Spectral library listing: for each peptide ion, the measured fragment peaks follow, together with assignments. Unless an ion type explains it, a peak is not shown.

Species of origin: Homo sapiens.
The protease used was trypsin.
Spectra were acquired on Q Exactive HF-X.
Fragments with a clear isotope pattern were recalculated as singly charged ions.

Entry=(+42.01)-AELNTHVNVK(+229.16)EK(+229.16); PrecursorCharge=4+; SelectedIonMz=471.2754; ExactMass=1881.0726
|Mass|norm. int.|Ion|
|-----|-----|-----|
|102.055|2248|immonium E|
|110.072|6290|immonium H|
|114.055|1650|b1|
|230.171|9999|whole tag|
|376.277|2266|y1|
|431.793|923|y3(2+)|
|437.943|588|y7(3+)|
|481.327|853|y4(2+)|
|505.320|1394|y2|
|656.414|807|y7(2+)|
|1075.692|2695|y5|
|1174.759|5064|y6|
Confidence in the match: confident, 99%